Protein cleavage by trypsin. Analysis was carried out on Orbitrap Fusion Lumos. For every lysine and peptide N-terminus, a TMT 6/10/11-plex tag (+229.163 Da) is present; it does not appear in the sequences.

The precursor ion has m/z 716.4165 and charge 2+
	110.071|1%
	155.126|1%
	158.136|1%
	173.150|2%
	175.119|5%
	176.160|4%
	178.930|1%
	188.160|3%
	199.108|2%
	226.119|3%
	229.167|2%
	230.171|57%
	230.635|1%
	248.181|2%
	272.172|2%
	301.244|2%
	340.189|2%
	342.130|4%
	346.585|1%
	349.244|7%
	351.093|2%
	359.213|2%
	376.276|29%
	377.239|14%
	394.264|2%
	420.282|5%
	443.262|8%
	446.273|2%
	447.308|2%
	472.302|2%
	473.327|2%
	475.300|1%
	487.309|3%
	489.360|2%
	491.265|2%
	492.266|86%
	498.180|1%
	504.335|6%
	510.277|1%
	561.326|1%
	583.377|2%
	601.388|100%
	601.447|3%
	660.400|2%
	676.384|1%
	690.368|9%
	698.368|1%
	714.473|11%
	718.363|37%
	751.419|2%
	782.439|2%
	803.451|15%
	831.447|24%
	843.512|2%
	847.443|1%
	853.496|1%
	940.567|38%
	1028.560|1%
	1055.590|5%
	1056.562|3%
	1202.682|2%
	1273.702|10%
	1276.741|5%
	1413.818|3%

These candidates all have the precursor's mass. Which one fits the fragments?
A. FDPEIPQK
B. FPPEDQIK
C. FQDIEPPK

Candidate A. Matched b and y ion counts: 12 for A, 5 for B and 5 for C.

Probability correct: 99%
What each peak is:
226.119: internal PQ
230.171: intact tag
340.189: internal PEI
342.130: internal DPE
349.244: a1
376.276: y1
377.239: b1
487.309: y2-NH3
492.266: b2
504.335: y2
561.326: a3
583.377: y3-H2O
601.388: y3
690.368: a4
714.473: y4
718.363: b4
803.451: a5
831.447: b5
843.512: y5
940.567: y6
1028.560: a7
1055.590: y7
1056.562: b7